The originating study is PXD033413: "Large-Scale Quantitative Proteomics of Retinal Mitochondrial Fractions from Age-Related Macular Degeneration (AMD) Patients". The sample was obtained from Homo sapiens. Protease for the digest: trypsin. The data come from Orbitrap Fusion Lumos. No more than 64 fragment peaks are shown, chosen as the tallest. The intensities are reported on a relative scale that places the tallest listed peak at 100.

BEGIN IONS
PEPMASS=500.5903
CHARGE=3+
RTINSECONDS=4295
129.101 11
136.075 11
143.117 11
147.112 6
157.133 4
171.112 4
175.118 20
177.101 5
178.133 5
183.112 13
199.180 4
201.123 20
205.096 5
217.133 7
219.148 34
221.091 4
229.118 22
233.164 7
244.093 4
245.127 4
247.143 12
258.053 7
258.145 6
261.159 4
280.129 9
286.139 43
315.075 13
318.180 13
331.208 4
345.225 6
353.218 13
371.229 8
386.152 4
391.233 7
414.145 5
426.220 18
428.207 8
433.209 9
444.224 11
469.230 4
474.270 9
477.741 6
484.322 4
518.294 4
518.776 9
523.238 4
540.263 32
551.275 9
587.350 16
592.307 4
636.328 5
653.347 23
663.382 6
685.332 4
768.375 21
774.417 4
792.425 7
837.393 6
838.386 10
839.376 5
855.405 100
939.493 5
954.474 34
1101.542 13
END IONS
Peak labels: 175.118 -> y1, 426.220 -> y4, 540.263 -> y5, 653.347 -> y6, 768.375 -> y7, 855.405 -> y8, 428.207 -> y8^2, 954.474 -> y9, 477.741 -> y9^2, 1101.542 -> y10, 551.275 -> y10^2, 636.328 -> y12^2, 229.118 -> b2, 286.139 -> b3, 523.238 -> y5-17, 837.393 -> y8-18, 838.386 -> y8-17, 469.230 -> y9-17^2, 685.332 -> y13-17^2, 201.123 -> a2, 258.145 -> a3, 143.117 -> internal GL-28, 171.112 -> internal GL, 219.148 -> internal FV-28, 233.164 -> internal LF-28, 247.143 -> internal FV, 261.159 -> internal LF, 318.180 -> internal GLF, 433.209 -> internal DGLF
Best match: LDGLFVSDLNGGHR
Posterior probability: 99%
Lower-ranked matches: none
Mods: none; Bonds covered: 10 of 13; From protein: Low-density lipoprotein receptor-related protein 2 (LRP2, P98164); Observed mass: 1498.749 Da